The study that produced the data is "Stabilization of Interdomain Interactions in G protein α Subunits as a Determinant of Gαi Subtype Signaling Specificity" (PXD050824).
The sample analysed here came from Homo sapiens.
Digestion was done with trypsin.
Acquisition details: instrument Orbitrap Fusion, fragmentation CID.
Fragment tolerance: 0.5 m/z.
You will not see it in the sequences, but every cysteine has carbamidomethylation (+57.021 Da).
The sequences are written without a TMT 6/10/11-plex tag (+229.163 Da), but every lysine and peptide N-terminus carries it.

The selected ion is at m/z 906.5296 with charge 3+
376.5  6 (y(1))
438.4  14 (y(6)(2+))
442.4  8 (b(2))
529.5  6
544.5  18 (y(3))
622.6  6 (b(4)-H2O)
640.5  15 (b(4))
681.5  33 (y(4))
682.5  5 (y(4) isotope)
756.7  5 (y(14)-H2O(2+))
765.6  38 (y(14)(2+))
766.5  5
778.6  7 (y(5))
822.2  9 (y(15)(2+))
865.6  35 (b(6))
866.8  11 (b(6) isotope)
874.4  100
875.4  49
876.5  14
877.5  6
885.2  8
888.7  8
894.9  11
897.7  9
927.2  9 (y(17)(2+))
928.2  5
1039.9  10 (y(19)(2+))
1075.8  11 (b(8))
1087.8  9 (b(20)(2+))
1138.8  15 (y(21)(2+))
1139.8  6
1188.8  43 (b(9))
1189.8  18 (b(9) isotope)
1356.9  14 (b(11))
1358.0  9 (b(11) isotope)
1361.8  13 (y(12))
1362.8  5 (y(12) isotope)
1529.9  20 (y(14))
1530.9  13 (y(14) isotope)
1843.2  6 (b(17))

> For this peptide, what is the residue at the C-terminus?
K, lysine.

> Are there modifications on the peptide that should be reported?
None.

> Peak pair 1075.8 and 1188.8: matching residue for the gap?
The interval measures 113.0 and matches leucine or isoleucine (L/I), residue mass 113.1.

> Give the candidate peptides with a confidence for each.
VLPTPQPLLPAPSGSSAPPHPAK (very strong)